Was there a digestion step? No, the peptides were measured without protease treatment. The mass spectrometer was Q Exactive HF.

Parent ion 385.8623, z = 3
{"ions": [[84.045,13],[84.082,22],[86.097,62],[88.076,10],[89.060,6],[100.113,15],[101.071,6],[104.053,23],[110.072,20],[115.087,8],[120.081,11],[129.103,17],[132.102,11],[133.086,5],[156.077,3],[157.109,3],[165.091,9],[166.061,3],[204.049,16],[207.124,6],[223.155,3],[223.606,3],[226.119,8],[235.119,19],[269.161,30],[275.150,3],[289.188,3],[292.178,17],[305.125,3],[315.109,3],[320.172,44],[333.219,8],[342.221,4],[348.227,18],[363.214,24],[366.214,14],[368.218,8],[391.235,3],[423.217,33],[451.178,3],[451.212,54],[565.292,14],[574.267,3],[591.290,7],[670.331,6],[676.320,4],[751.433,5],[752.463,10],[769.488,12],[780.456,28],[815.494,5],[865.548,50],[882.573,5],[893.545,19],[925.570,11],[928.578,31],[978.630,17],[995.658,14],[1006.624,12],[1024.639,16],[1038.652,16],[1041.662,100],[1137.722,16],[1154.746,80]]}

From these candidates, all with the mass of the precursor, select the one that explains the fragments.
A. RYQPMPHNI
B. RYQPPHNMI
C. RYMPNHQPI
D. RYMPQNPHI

(D)
The number of matched b and y ions is 3 for A, 2 for B, 3 for C and 6 for D.

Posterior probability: 0.99
Fragment ions:
86.097  immonium L/I
451.212  b3+
320.172  b2+
423.217  a3+
269.161  y2+
104.053  immonium M
110.072  immonium H
292.178  a2+
366.214  y3+
84.045  immonium Q-NH3
132.102  y1+
591.290  y5-NH3+
101.071  immonium Q
676.320  b5+